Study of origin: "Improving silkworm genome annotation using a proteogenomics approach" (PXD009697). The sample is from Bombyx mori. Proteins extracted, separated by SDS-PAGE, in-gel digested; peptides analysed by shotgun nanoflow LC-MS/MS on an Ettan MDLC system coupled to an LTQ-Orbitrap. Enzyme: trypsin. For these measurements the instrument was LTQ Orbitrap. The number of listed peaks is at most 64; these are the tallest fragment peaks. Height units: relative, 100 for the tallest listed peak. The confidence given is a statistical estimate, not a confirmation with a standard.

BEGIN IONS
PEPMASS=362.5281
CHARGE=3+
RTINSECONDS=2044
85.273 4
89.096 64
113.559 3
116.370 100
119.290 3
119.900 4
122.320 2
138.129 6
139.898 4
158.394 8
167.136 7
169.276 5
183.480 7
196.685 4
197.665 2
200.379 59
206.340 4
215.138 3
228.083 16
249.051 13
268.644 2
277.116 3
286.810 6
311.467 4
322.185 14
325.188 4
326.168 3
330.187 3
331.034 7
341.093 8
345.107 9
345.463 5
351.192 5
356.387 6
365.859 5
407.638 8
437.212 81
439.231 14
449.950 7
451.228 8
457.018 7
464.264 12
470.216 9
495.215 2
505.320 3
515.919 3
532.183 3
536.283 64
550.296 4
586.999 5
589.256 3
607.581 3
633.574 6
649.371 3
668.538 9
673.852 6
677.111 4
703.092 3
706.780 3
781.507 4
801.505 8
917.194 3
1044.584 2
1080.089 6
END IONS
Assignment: KYFPLN(+0.98)FR
Match probability: 0.65
Other contenders: another sequence or form (0.35)
Observed mass: 1084.562 Da
Annotated peaks:
* 322.19 = y2
* 437.21 = y3
* 550.30 = y4
* 439.23 = b3
* 536.28 = b4
* 268.64 = b4(2+)
* 649.37 = b5
* 325.19 = b5(2+)
* 326.17 = internal PLN(+0.98)